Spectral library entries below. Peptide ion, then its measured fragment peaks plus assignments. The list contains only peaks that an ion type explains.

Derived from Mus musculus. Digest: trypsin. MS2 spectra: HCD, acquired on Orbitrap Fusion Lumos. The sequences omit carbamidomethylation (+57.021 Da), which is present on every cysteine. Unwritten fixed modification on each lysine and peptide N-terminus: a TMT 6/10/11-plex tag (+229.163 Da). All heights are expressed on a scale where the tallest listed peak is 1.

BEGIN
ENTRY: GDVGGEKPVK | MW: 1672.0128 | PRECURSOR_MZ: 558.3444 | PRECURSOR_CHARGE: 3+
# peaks
(230.170, 1.00) = tag ion,
(376.275, 0.31) = y1,
(402.218, 0.25) = b2,
(465.331, 0.12) = y4^2,
(501.286, 0.07) = b3,
(551.319, 0.19) = b7^2,
(572.396, 0.36) = y3,
(586.872, 0.08) = y7^2,
(587.375, 0.09) = y7^2+i,
(636.407, 0.13) = y8^2,
(636.908, 0.16) = y8^2+i,
(716.378, 0.06) = a6,
(744.371, 0.16) = b6
END
Confidence: 98%

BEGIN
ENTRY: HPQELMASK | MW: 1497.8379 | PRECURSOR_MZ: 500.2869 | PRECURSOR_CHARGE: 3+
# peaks
(198.124, 0.04) = internal PQ-CO,
(226.119, 0.19) = internal PQ,
(230.170, 0.45) = tag ion,
(240.098, 0.02) = internal QE-H2O,
(258.108, 0.03) = internal QE,
(296.674, 0.43) = b3^2,
(339.234, 0.20) = a1,
(352.681, 0.04) = b4-NH3^2,
(355.161, 0.21) = internal PQE,
(361.195, 0.58) = b4^2,
(367.229, 1.00) = b1,
(371.193, 0.02) = internal QEL,
(376.276, 0.22) = y1,
(409.224, 0.02) = b5-NH3^2,
(417.737, 0.11) = b5^2,
(463.308, 0.51) = y2,
(464.282, 0.03) = b2,
(468.244, 0.04) = internal PQEL,
(516.334, 0.03) = y3-H2O,
(534.345, 0.67) = y3,
(564.346, 0.03) = a3,
(592.340, 0.12) = b3,
(665.385, 0.44) = y4,
(693.387, 0.08) = a4,
(704.354, 0.02) = b4-NH3,
(721.383, 0.27) = b4,
(778.469, 0.11) = y5,
(806.472, 0.03) = a5,
(834.466, 0.06) = b5,
(889.503, 0.02) = y6-H2O,
(907.512, 0.06) = y6
END
Confidence: 99%

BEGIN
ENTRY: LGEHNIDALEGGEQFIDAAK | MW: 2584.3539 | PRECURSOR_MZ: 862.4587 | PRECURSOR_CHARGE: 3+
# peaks
(110.071, 0.04) = imm. H,
(187.071, 0.09) = internal GE,
(200.139, 0.04) = internal NI-CO,
(228.134, 0.04) = internal NI,
(229.118, 0.03) = internal ID,
(230.170, 0.50) = tag ion,
(240.098, 0.05) = internal EQ-H2O,
(244.093, 0.06) = internal EGG,
(252.108, 0.03) = internal HN,
(258.108, 0.05) = internal EQ,
(300.155, 0.07) = internal IDA,
(315.259, 0.05) = a1,
(333.692, 0.41) = b4^2,
(343.161, 0.05) = internal NID,
(343.254, 0.10) = b1,
(372.152, 0.03) = internal GGEQ,
(376.275, 0.44) = y1,
(381.708, 0.05) = b5-H2O^2,
(390.713, 0.85) = b5^2,
(400.275, 0.07) = b2,
(447.256, 0.19) = b6^2,
(447.312, 0.32) = y2,
(495.764, 0.09) = b7-H2O^2,
(496.255, 0.15) = b7-NH3^2,
(501.323, 0.11) = a3,
(504.769, 1.00) = b7^2,
(518.350, 0.56) = y3,
(529.318, 0.54) = b3,
(531.774, 0.05) = b8-NH3^2,
(540.287, 0.49) = b8^2,
(596.829, 0.05) = b9^2,
(633.376, 0.54) = y4,
(638.382, 0.13) = a4,
(661.350, 0.03) = b10^2,
(661.851, 0.05) = b10^2+i,
(666.377, 0.33) = b4,
(746.461, 0.27) = y5,
(752.424, 0.06) = a5,
(780.419, 0.27) = b5,
(893.528, 0.14) = y6,
(1004.562, 0.05) = y7-NH3,
(1008.530, 0.33) = b7,
(1021.587, 0.04) = y7,
(1079.567, 0.18) = b8,
(1164.657, 0.04) = a9,
(1192.649, 0.07) = b9,
(1264.674, 0.04) = y10,
(1321.693, 0.04) = b10
END
Confidence: 99%